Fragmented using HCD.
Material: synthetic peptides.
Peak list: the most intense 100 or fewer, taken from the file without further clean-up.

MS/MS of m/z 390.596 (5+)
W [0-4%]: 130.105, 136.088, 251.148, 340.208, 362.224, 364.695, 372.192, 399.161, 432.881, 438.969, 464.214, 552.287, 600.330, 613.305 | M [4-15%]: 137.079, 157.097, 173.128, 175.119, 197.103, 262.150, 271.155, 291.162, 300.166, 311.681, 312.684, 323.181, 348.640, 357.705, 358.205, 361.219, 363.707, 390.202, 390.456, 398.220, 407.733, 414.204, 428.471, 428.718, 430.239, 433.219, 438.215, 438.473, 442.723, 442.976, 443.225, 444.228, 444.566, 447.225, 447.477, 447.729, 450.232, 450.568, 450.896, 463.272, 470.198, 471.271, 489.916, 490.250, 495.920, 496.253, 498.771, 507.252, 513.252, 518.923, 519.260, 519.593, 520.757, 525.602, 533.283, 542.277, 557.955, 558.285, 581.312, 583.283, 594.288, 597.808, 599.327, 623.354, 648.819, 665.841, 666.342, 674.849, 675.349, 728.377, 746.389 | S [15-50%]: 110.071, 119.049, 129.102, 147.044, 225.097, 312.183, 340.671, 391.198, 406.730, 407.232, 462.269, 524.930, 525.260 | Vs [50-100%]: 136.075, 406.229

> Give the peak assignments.
- 110.071: imm H
- 129.102: GV-CO internal
- 130.105: GV-CO internal 13C
- 136.075: imm Y
- 137.079: imm Y 13C
- 157.097: GV internal
- 175.119: y1
- 197.103: SH-CO internal
- 225.097: SH internal
- 251.148: HL internal
- 262.150: y2
- 291.162: y5-H2O²⁺
- 300.166: y5²⁺
- 361.219: y3
- 362.224: y3 13C
- 364.695: y6-H2O²⁺
- 398.220: HLF internal
- 430.239: y7²⁺
- 450.232: y11³⁺
- 450.568: y11³⁺ 13C
- 462.269: y4
- 463.272: y4 13C
- 464.214: b5
- 495.920: y12³⁺
- 496.253: y12³⁺ 13C
- 498.771: y8²⁺
- 524.930: y13³⁺
- 525.260: y13³⁺ 13C
- 533.283: y9-H2O²⁺
- 557.955: y14³⁺
- 558.285: y14³⁺ 13C
- 581.312: y5-H2O
- 597.808: y10-NH3²⁺
- 599.327: y5
- 600.330: y5 13C
- 665.841: y11-H2O²⁺
- 666.342: y11-NH3²⁺
- 674.849: y11²⁺
- 675.349: y11²⁺ 13C
- 728.377: y6-H2O
- 746.389: y6

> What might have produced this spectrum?
1. YGGVSHHQSHLFHTVSR | firm

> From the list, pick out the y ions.
y1, y2, y3, y4, y5, y6, y7, y8, y11, y12, y13 and y14.

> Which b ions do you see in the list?
b5.